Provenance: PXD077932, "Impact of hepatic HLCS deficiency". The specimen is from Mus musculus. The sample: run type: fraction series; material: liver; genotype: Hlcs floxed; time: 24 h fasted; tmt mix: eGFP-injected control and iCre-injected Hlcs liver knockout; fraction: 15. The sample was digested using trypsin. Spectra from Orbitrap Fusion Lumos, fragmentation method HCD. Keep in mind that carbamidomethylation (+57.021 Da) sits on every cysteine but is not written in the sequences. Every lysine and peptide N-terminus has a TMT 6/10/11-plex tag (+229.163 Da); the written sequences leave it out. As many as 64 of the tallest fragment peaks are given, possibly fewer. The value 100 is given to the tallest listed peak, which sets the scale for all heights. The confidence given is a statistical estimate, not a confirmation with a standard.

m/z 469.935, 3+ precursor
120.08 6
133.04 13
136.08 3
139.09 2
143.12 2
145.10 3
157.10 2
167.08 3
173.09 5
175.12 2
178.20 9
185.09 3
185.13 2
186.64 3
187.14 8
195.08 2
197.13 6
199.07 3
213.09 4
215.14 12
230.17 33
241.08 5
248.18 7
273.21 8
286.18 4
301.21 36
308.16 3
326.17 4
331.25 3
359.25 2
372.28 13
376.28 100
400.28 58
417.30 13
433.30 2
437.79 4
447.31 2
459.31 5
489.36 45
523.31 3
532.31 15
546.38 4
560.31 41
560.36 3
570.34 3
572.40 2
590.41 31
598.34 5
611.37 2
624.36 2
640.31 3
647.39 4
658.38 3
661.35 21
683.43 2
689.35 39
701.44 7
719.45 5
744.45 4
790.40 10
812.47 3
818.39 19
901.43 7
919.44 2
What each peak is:
376.28 y1
489.36 y2
590.41 y3
719.45 y4
301.21 b1
400.28 b2
560.31 b3
689.35 b4
818.39 b5
919.44 b6
359.25 y1-NH3
572.40 y3-H2O
701.44 y4-H2O
901.43 b6-H2O
273.21 a1
372.28 a2
532.31 a3
661.35 a4
790.40 a5
187.14 int. TL-CO
197.13 int. TL-H2O
215.14 int. TL
133.04 imm(C(cam))
230.17 whole tag
Match: AVCEETLK - 0.99
Modified residues: only the fixed ones
Formula: C55[13C]8H108N12[15N]2O19S
Share of listed intensity explained: 78%
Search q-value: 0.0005
Protein: Citramalyl-CoA lyase, mitochondrial (Clybl, Q8R4N0)
Residues: 179-186
Species: Mus musculus